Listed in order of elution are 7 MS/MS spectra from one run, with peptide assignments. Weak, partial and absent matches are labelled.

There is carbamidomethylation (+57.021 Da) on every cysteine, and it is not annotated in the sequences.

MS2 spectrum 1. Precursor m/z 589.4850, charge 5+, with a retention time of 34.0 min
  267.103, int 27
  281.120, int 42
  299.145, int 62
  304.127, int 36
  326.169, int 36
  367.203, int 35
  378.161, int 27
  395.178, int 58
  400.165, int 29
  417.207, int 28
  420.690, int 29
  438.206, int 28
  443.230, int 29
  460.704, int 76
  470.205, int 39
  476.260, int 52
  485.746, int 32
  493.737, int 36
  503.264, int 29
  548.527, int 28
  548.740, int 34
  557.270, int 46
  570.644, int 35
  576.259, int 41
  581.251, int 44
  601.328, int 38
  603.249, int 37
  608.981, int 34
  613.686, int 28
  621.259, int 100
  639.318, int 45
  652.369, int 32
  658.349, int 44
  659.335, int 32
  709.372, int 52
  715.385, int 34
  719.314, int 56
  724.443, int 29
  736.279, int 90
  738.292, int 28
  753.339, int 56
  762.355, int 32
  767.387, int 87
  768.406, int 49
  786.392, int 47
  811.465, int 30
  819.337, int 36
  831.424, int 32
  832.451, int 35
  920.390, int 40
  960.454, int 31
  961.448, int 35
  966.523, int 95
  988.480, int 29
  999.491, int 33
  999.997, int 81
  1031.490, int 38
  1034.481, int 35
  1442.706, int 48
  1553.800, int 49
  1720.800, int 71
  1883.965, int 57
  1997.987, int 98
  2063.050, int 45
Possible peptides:
1. M(+15.99)VGTTDDPIDSLEHHAEIAKDGSFTIK	90%
Chemical formula: C126H199N33O46S
Calculated mass: 2942.3968 Da
Backbone bonds with an ion: 8 of 26
Protein: Uronate isomerase (uxaC, Q8XAI7)
Measured neutral mass: 2942.389 Da
Peaks accounted for:
  267.103, int 27 ?
  281.120, int 42 ?
  299.145, int 62 ?
  304.127, int 36 b3
  326.169, int 36 int. DPI
  367.203, int 35 ?
  378.161, int 27 ?
  395.178, int 58 ?
  400.165, int 29 ?
  417.207, int 28 ?
  420.690, int 29 ?
  438.206, int 28 ?
  443.230, int 29 ?
  460.704, int 76 ?
  470.205, int 39 ?
  476.260, int 52 ?
  485.746, int 32 ?
  493.737, int 36 ?
  503.264, int 29 ?
  548.527, int 28 ?
  548.740, int 34 ?
  557.270, int 46 ?
  570.644, int 35 ?
  576.259, int 41 ?
  581.251, int 44 ?
  601.328, int 38 ?
  603.249, int 37 b6-H2O
  608.981, int 34 ?
  613.686, int 28 ?
  621.259, int 100 b6
  639.318, int 45 ?
  652.369, int 32 y6
  658.349, int 44 ?
  659.335, int 32 ?
  709.372, int 52 ?
  715.385, int 34 ?
  719.314, int 56 ?
  724.443, int 29 ?
  736.279, int 90 b7
  738.292, int 28 ?
  753.339, int 56 ?
  762.355, int 32 ?
  767.387, int 87 y7
  768.406, int 49 y14-H2O^2
  786.392, int 47 ?
  811.465, int 30 ?
  819.337, int 36 ?
  831.424, int 32 ?
  832.451, int 35 ?
  920.390, int 40 ?
  960.454, int 31 ?
  961.448, int 35 ?
  966.523, int 95 y9
  988.480, int 29 ?
  999.491, int 33 y18^2
  999.997, int 81 ?
  1031.490, int 38 ?
  1034.481, int 35 ?
  1442.706, int 48 ?
  1553.800, int 49 y14
  1720.800, int 71 ?
  1883.965, int 57 ?
  1997.987, int 98 y18
  2063.050, int 45 ?

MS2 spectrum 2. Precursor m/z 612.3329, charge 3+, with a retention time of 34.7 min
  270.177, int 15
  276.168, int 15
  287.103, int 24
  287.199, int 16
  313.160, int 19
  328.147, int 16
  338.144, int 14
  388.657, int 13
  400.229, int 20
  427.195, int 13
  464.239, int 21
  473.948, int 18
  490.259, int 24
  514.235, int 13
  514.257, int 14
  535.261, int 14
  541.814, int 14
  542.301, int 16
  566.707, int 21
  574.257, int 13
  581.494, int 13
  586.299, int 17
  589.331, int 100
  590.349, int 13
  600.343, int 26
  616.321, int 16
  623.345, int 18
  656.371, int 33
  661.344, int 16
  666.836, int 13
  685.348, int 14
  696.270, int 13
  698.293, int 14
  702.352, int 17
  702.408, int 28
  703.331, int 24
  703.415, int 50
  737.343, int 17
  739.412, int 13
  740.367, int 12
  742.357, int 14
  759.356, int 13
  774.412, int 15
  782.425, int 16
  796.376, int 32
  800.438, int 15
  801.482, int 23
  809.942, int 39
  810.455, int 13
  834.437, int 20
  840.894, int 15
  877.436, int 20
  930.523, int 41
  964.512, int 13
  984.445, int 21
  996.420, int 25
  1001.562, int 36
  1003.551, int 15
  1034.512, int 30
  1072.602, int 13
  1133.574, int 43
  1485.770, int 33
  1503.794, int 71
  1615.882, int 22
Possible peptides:
1. AFITDSKAAEVLVVDTR	99%
Chemical formula: C81H135N21O27
Calculated mass: 1833.9836 Da
Backbone bonds with an ion: 9 of 16
Protein: Uncharacterized protein YncE (yncE, Q8X9X2)
Measured neutral mass: 1833.977 Da
Peaks accounted for:
  270.177, int 15 ?
  276.168, int 15 y2
  287.103, int 24 ?
  287.199, int 16 ?
  313.160, int 19 ?
  328.147, int 16 ?
  338.144, int 14 ?
  388.657, int 13 ?
  400.229, int 20 ?
  427.195, int 13 ?
  464.239, int 21 ?
  473.948, int 18 ?
  490.259, int 24 y4
  514.235, int 13 ?
  514.257, int 14 ?
  535.261, int 14 ?
  541.814, int 14 ?
  542.301, int 16 ?
  566.707, int 21 ?
  574.257, int 13 ?
  581.494, int 13 ?
  586.299, int 17 ?
  589.331, int 100 y5
  590.349, int 13 ?
  600.343, int 26 ?
  616.321, int 16 ?
  623.345, int 18 ?
  656.371, int 33 ?
  661.344, int 16 ?
  666.836, int 13 ?
  685.348, int 14 ?
  696.270, int 13 ?
  698.293, int 14 ?
  702.352, int 17 ?
  702.408, int 28 y6
  703.331, int 24 ?
  703.415, int 50 ?
  737.343, int 17 ?
  739.412, int 13 ?
  740.367, int 12 ?
  742.357, int 14 ?
  759.356, int 13 ?
  774.412, int 15 ?
  782.425, int 16 ?
  796.376, int 32 ?
  800.438, int 15 y15-NH3^2
  801.482, int 23 y7
  809.942, int 39 ?
  810.455, int 13 ?
  834.437, int 20 b8
  840.894, int 15 ?
  877.436, int 20 ?
  930.523, int 41 y8
  964.512, int 13 ?
  984.445, int 21 ?
  996.420, int 25 ?
  1001.562, int 36 y9
  1003.551, int 15 ?
  1034.512, int 30 b10
  1072.602, int 13 y10
  1133.574, int 43 b11
  1485.770, int 33 y14-H2O
  1503.794, int 71 y14
  1615.882, int 22 ?

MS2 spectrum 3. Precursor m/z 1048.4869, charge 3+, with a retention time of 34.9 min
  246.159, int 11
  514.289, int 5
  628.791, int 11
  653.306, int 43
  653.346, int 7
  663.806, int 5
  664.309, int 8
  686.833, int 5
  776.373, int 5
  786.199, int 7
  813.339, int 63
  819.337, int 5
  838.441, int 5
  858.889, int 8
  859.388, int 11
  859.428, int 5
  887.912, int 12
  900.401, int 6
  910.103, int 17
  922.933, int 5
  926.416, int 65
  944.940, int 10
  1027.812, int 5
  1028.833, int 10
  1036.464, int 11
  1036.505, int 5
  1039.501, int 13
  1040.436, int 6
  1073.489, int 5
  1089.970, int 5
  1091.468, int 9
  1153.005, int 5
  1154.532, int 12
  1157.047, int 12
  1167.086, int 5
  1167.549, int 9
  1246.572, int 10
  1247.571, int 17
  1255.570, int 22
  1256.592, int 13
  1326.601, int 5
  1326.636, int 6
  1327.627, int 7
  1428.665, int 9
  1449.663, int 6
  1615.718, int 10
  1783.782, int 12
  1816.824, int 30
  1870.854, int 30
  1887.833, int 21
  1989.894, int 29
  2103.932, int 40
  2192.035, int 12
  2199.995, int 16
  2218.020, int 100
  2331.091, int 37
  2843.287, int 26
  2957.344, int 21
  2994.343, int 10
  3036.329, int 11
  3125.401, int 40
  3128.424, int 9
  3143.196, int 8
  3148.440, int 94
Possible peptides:
1. SVDPSRPVQYEGGGADTTATDIICPM(+15.99)YAR	90%
Chemical formula: C132H207N37O48S2
Calculated mass: 3142.4336 Da
Backbone bonds with an ion: 13 of 28
Protein: Beta-galactosidase (lacZ, P00722)
Measured neutral mass: 3142.439 Da
Peaks accounted for:
  246.159, int 11 y2
  514.289, int 5 ?
  628.791, int 11 ?
  653.306, int 43 y5
  653.346, int 7 ?
  663.806, int 5 y11^2
  664.309, int 8 ?
  686.833, int 5 b13^2
  776.373, int 5 ?
  786.199, int 7 ?
  813.339, int 63 y6
  819.337, int 5 ?
  838.441, int 5 b8
  858.889, int 8 b17^2
  859.388, int 11 b17^2 isotope
  859.428, int 5 ?
  887.912, int 12 ?
  900.401, int 6 b18-H2O^2
  910.103, int 17 ?
  922.933, int 5 ?
  926.416, int 65 y7
  944.940, int 10 b19^2
  1027.812, int 5 ?
  1028.833, int 10 ?
  1036.464, int 11 ?
  1036.505, int 5 ?
  1039.501, int 13 y8
  1040.436, int 6 ?
  1073.489, int 5 ?
  1089.970, int 5 ?
  1091.468, int 9 ?
  1153.005, int 5 ?
  1154.532, int 12 y9
  1157.047, int 12 b23-H2O^2
  1167.086, int 5 ?
  1167.549, int 9 ?
  1246.572, int 10 ?
  1247.571, int 17 ?
  1255.570, int 22 y10
  1256.592, int 13 ?
  1326.601, int 5 y11
  1326.636, int 6 ?
  1327.627, int 7 ?
  1428.665, int 9 ?
  1449.663, int 6 b27^2
  1615.718, int 10 b16
  1783.782, int 12 ?
  1816.824, int 30 ?
  1870.854, int 30 b19-H2O
  1887.833, int 21 ?
  1989.894, int 29 b20
  2103.932, int 40 ?
  2192.035, int 12 ?
  2199.995, int 16 b22-H2O
  2218.020, int 100 b22
  2331.091, int 37 b23
  2843.287, int 26 ?
  2957.344, int 21 y27
  2994.343, int 10 ?
  3036.329, int 11 ?
  3125.401, int 40 ?
  3128.424, int 9 ?
  3143.196, int 8 ?
  3148.440, int 94 ?

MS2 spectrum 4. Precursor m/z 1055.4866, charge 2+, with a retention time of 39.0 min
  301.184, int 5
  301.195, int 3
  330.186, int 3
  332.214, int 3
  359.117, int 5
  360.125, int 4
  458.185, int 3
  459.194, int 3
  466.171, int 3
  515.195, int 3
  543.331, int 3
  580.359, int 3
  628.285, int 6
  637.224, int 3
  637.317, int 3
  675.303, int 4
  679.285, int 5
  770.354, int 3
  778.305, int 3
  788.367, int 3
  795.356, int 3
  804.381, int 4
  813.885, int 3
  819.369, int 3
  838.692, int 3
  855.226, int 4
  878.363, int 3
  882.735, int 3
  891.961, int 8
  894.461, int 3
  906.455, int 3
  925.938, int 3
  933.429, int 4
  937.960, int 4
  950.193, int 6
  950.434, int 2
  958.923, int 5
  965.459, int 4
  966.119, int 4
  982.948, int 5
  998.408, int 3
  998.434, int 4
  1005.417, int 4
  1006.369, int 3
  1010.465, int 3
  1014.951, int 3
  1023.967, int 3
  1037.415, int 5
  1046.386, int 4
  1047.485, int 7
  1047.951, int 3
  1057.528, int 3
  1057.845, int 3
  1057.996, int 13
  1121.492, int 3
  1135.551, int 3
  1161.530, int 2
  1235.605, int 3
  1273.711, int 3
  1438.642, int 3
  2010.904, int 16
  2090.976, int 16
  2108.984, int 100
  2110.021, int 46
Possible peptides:
1. DNEVLGTM(+15.99)IGNFQGEGMPGK	90%
Chemical formula: C88H140N24O32S2
Calculated mass: 2108.9507 Da
Backbone bonds with an ion: 8 of 19
Protein: Uronate isomerase (uxaC, P0A8G3)
Measured neutral mass: 2108.959 Da
Peaks accounted for:
  301.184, int 5 y3
  301.195, int 3 ?
  330.186, int 3 ?
  332.214, int 3 ?
  359.117, int 5 b3
  360.125, int 4 ?
  458.185, int 3 b4
  459.194, int 3 ?
  466.171, int 3 ?
  515.195, int 3 ?
  543.331, int 3 ?
  580.359, int 3 ?
  628.285, int 6 b6
  637.224, int 3 ?
  637.317, int 3 ?
  675.303, int 4 y7
  679.285, int 5 ?
  770.354, int 3 y15^2
  778.305, int 3 ?
  788.367, int 3 ?
  795.356, int 3 ?
  804.381, int 4 ?
  813.885, int 3 ?
  819.369, int 3 ?
  838.692, int 3 ?
  855.226, int 4 ?
  878.363, int 3 ?
  882.735, int 3 ?
  891.961, int 8 ?
  894.461, int 3 ?
  906.455, int 3 ?
  925.938, int 3 ?
  933.429, int 4 ?
  937.960, int 4 ?
  950.193, int 6 ?
  950.434, int 2 y9
  958.923, int 5 ?
  965.459, int 4 ?
  966.119, int 4 ?
  982.948, int 5 ?
  998.408, int 3 ?
  998.434, int 4 ?
  1005.417, int 4 ?
  1006.369, int 3 ?
  1010.465, int 3 ?
  1014.951, int 3 ?
  1023.967, int 3 ?
  1037.415, int 5 ?
  1046.386, int 4 ?
  1047.485, int 7 ?
  1047.951, int 3 ?
  1057.528, int 3 ?
  1057.845, int 3 ?
  1057.996, int 13 ?
  1121.492, int 3 y11
  1135.551, int 3 ?
  1161.530, int 2 ?
  1235.605, int 3 ?
  1273.711, int 3 ?
  1438.642, int 3 ?
  2010.904, int 16 ?
  2090.976, int 16 ?
  2108.984, int 100 ?
  2110.021, int 46 ?

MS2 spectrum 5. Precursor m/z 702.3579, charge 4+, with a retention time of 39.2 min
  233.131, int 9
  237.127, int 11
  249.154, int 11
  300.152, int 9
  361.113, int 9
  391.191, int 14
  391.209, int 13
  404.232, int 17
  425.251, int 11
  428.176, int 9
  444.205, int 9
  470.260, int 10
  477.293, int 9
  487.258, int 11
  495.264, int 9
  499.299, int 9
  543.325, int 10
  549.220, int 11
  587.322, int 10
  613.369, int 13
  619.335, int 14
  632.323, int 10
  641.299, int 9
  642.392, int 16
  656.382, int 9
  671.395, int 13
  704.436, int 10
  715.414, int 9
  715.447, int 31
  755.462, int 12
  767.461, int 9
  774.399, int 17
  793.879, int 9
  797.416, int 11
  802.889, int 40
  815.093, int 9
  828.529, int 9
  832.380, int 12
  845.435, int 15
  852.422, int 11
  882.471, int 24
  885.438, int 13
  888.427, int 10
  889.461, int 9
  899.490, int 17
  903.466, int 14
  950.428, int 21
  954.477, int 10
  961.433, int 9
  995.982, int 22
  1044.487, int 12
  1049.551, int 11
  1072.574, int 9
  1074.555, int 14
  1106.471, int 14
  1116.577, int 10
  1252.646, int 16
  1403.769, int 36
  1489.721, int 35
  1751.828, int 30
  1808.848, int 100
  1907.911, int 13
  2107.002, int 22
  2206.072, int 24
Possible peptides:
1. QFKLLGPDVGFDSINDRPMAEELSK	90%
Chemical formula: C124H196N32O40S
Calculated mass: 2805.4007 Da
Backbone bonds with an ion: 6 of 24
Protein: Uronate isomerase (uxaC, Q8XAI7)
Measured neutral mass: 2805.402 Da
Peaks accounted for:
  233.131, int 9 ?
  237.127, int 11 ?
  249.154, int 11 ?
  300.152, int 9 ?
  361.113, int 9 ?
  391.191, int 14 ?
  391.209, int 13 ?
  404.232, int 17 b3
  425.251, int 11 ?
  428.176, int 9 ?
  444.205, int 9 y8-NH3^2
  470.260, int 10 ?
  477.293, int 9 ?
  487.258, int 11 ?
  495.264, int 9 ?
  499.299, int 9 b4-H2O
  543.325, int 10 ?
  549.220, int 11 ?
  587.322, int 10 ?
  613.369, int 13 b5-NH3
  619.335, int 14 ?
  632.323, int 10 ?
  641.299, int 9 ?
  642.392, int 16 ?
  656.382, int 9 ?
  671.395, int 13 ?
  704.436, int 10 ?
  715.414, int 9 ?
  715.447, int 31 ?
  755.462, int 12 ?
  767.461, int 9 ?
  774.399, int 17 ?
  793.879, int 9 y14-H2O^2
  797.416, int 11 ?
  802.889, int 40 y14^2
  815.093, int 9 ?
  828.529, int 9 ?
  832.380, int 12 ?
  845.435, int 15 ?
  852.422, int 11 ?
  882.471, int 24 b8-NH3
  885.438, int 13 ?
  888.427, int 10 ?
  889.461, int 9 ?
  899.490, int 17 b8
  903.466, int 14 ?
  950.428, int 21 ?
  954.477, int 10 y17^2
  961.433, int 9 ?
  995.982, int 22 ?
  1044.487, int 12 ?
  1049.551, int 11 ?
  1072.574, int 9 ?
  1074.555, int 14 ?
  1106.471, int 14 ?
  1116.577, int 10 ?
  1252.646, int 16 ?
  1403.769, int 36 ?
  1489.721, int 35 y13
  1751.828, int 30 y15
  1808.848, int 100 y16
  1907.911, int 13 y17
  2107.002, int 22 ?
  2206.072, int 24 ?

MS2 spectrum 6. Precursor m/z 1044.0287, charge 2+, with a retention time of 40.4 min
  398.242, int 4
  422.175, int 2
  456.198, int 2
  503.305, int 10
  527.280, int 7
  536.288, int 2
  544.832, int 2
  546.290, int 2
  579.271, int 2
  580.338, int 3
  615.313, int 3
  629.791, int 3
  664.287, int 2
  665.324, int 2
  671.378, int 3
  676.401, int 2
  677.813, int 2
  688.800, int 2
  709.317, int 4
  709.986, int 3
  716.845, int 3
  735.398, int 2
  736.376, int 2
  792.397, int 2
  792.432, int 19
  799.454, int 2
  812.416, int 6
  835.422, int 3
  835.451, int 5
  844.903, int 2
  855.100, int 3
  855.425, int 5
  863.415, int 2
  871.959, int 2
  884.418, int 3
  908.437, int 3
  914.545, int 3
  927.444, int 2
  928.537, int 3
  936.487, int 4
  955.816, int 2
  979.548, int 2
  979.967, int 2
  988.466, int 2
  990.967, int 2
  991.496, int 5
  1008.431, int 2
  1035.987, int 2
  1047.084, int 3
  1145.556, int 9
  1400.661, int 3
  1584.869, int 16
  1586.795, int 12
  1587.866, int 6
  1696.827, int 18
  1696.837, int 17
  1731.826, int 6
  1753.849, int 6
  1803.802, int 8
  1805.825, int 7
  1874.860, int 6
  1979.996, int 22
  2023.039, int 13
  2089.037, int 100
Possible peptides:
1. IGEQEYFDKGVLM(+15.99)IAMVK	30%
2. IGEQEYFDKGVLMIAM(+15.99)VK	30%
3. another sequence or form	40%
Measured neutral mass: 2086.043 Da
Peaks accounted for under the best match: none made

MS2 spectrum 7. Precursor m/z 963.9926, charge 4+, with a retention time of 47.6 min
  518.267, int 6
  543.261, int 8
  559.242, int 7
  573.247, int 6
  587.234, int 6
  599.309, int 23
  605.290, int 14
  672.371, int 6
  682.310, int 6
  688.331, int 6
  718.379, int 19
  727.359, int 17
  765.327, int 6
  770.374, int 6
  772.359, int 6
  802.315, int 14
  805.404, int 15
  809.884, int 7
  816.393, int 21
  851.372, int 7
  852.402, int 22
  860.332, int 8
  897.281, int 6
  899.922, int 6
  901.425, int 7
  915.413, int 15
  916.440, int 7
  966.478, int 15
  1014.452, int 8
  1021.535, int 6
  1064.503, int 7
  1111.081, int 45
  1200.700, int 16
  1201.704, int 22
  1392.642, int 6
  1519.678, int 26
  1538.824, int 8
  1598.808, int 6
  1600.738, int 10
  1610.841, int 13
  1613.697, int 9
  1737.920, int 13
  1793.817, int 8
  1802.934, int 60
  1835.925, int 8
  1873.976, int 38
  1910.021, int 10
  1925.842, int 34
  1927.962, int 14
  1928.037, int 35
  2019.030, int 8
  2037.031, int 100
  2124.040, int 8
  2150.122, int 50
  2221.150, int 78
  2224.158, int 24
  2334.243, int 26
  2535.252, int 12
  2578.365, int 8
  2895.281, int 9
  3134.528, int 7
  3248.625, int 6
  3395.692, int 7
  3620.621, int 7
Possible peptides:
1. IENTFLSEDQVDQLALYAPQATVNRIDNYEVVGK	90%
Chemical formula: C170H266N44O58
Calculated mass: 3851.9218 Da
Backbone bonds with an ion: 10 of 33
Protein: Aspartate carbamoyltransferase regulatory chain (pyrI, P0A7F5)
Measured neutral mass: 3851.941 Da
Peaks accounted for:
  518.267, int 6 ?
  543.261, int 8 ?
  559.242, int 7 ?
  573.247, int 6 ?
  587.234, int 6 ?
  599.309, int 23 ?
  605.290, int 14 b5
  672.371, int 6 ?
  682.310, int 6 ?
  688.331, int 6 ?
  718.379, int 19 b6
  727.359, int 17 ?
  765.327, int 6 ?
  770.374, int 6 ?
  772.359, int 6 ?
  802.315, int 14 ?
  805.404, int 15 b7
  809.884, int 7 ?
  816.393, int 21 ?
  851.372, int 7 ?
  852.402, int 22 ?
  860.332, int 8 ?
  897.281, int 6 ?
  899.922, int 6 ?
  901.425, int 7 ?
  915.413, int 15 ?
  916.440, int 7 b8-H2O
  966.478, int 15 ?
  1014.452, int 8 ?
  1021.535, int 6 ?
  1064.503, int 7 ?
  1111.081, int 45 y20^2
  1200.700, int 16 ?
  1201.704, int 22 ?
  1392.642, int 6 ?
  1519.678, int 26 b13
  1538.824, int 8 ?
  1598.808, int 6 ?
  1600.738, int 10 ?
  1610.841, int 13 ?
  1613.697, int 9 ?
  1737.920, int 13 ?
  1793.817, int 8 ?
  1802.934, int 60 y16
  1835.925, int 8 ?
  1873.976, int 38 y17
  1910.021, int 10 ?
  1925.842, int 34 ?
  1927.962, int 14 ?
  1928.037, int 35 ?
  2019.030, int 8 y18-H2O
  2037.031, int 100 y18
  2124.040, int 8 ?
  2150.122, int 50 y19
  2221.150, int 78 y20
  2224.158, int 24 ?
  2334.243, int 26 y21
  2535.252, int 12 ?
  2578.365, int 8 ?
  2895.281, int 9 ?
  3134.528, int 7 ?
  3248.625, int 6 y29
  3395.692, int 7 y30
  3620.621, int 7 ?

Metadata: Organisms in this study: Saccharomyces cerevisiae and Escherichia coli str. K-12 substr. W3110. The enzyme used for digestion was trypsin. The instrument in this experiment was Bruker Daltonics timsTOF series.